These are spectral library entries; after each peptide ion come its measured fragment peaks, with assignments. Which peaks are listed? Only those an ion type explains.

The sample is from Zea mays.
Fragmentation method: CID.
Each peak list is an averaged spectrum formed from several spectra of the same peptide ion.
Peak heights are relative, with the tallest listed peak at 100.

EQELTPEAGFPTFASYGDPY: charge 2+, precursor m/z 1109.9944
<pre>
[279.13:58] = y(2)
[280.13:12] = y(2) isotope
[344.17:10] = int. ELT
[387.15:16] = b(3)
[394.15:8] = y(3)
[451.17:14] = y(4)
[472.23:6] = a(4)
[500.23:16] = b(4)
[573.28:11] = a(5)
[583.26:43] = b(5)-H2O
[601.27:100] = b(5)
[614.24:31] = y(5)
[701.27:32] = y(6)
[772.31:24] = y(7)
[827.37:20] = b(7)
[898.40:38] = b(8)
[919.37:17] = y(8)
[955.42:23] = b(9)
[1084.49:9] = b(10)-H2O
[1085.48:7] = b(10)-NH3
[1101.46:11] = p-NH3^2
[1102.49:72] = b(10)
[1117.47:55] = y(10)
[1118.47:57] = y(10) isotope
</pre>
Posterior probability: 0.99

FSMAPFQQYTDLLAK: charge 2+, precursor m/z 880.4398
<pre>
[218.15:3] = y(2)
[235.10:7] = b(2)
[290.11:5] = int. SMA
[331.23:5] = y(3)
[338.15:2] = a(3)
[348.13:32] = b(3)-H2O
[366.14:32] = b(3)
[373.18:6] = int. PFQ
[409.18:13] = a(4)
[419.17:4] = b(4)-H2O
[437.18:45] = b(4)
[444.31:5] = y(4)
[501.24:4] = int. PFQQ
[534.23:6] = b(5)
[559.34:6] = y(5)
[653.30:2] = a(6)
[653.83:7] = y(11)-NH3^2
[660.38:12] = y(6)
[662.34:100] = y(11)^2
[663.29:2] = b(6)-H2O
[664.30:3] = int. PFQQY
[681.30:6] = b(6)
[689.35:2] = y(12)-NH3^2
[697.86:39] = y(12)^2
[763.38:13] = y(13)^2
[791.34:2] = b(7)-H2O
[806.89:5] = y(14)^2
[809.35:8] = b(7)
[823.44:20] = y(7)
[871.42:5] = p-H2O^2
[871.92:9] = p-NH3^2
[934.48:3] = y(8)-NH3
[937.41:6] = b(8)
[951.50:20] = y(8)
[1062.54:3] = y(9)-NH3
[1079.56:14] = y(9)
[1100.48:3] = b(9)
[1226.63:7] = y(10)
[1306.66:3] = y(11)-NH3
[1323.68:45] = y(11)
[1394.71:5] = y(12)
</pre>
Posterior probability: 0.99

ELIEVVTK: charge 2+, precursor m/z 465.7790
<pre>
[215.13:11] = a(2)
[230.14:5] = y(2)-H2O
[243.13:15] = b(2)
[248.16:20] = y(2)
[328.18:6] = int. EVV
[338.20:12] = b(3)-H2O
[446.29:40] = y(4)
[566.30:10] = b(5)-H2O
[575.33:100] = y(5)
[670.40:11] = y(6)-H2O
[688.41:98] = y(6)
</pre>
Posterior probability: 0.99

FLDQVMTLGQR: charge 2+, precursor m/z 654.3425
<pre>
[233.16:17] = a(2)
[244.09:8] = int. DQ
[261.15:8] = b(2)
[343.16:8] = int. DQV
[357.17:6] = int. LDQ
[360.19:16] = y(3)
[376.18:13] = b(3)
[456.24:6] = int. LDQV
[473.28:16] = y(4)
[476.24:5] = a(4)
[504.24:19] = b(4)
[557.30:5] = y(5)-NH3
[574.32:44] = y(5)
[580.80:3] = y(10)^2
[603.31:17] = b(5)
[645.82:4] = p-NH3^2
[687.35:5] = y(6)-H2O
[705.36:100] = y(6)
[734.34:5] = b(6)
[804.43:57] = y(7)
[915.46:9] = y(8)-NH3
[932.48:29] = y(8)
[1029.50:3] = y(9)-H2O
[1030.49:12] = y(9)-NH3
[1047.51:65] = y(9)
[1160.60:5] = y(10)
</pre>
Posterior probability: 0.99